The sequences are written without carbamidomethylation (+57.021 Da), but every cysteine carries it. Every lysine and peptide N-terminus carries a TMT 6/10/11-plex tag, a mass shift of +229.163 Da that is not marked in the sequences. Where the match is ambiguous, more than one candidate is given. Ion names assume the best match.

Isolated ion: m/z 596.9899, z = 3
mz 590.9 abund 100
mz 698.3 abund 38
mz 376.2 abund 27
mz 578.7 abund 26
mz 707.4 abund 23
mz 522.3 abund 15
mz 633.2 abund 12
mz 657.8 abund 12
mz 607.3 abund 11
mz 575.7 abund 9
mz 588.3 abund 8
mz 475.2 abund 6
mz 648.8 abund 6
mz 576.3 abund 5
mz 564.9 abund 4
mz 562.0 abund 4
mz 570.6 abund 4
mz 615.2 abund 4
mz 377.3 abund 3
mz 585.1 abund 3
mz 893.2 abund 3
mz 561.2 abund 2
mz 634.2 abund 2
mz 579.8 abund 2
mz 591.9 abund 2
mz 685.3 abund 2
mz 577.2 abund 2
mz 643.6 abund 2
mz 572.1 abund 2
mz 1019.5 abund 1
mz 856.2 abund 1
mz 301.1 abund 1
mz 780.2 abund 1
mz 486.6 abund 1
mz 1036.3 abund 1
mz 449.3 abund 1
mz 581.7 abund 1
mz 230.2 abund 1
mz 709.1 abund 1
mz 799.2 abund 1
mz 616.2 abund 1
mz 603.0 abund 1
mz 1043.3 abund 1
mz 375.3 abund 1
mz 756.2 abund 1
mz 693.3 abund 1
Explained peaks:
m/z 376.2: y1
m/z 377.3: y1 isotope
m/z 475.2: y2
m/z 522.3: b7^2+
m/z 576.3: y3
m/z 577.2: y3 isotope
m/z 578.7: b8^2+
m/z 590.9: parent-18^3+
m/z 607.3: b9^2+
m/z 615.2: y4-18
m/z 616.2: y4-18 isotope
m/z 633.2: y4
m/z 634.2: y4 isotope
m/z 648.8: b10-18^2+
m/z 657.8: b10^2+
m/z 698.3: b11-18^2+
m/z 707.4: b11^2+
Top candidate: HSEMEEAIGTVK [99%]
Formula: C71[13C]8H131N17[15N]2O25S; Monoisotopic mass: 1787.9493 Da; Explained intensity: 82%; Cleavages seen: 5 of 11; Protein match: Serine/threonine-protein kinase MRCK beta (Cdc42bpb, Q7TT50); Precursor neutral mass: 1787.948 Da; Order not fixed by the main ion series: H1-A7

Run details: The sample originates from Mus musculus. For digestion, trypsin was used. Dissociation method: CID. Fragment tolerance: 0.5 m/z.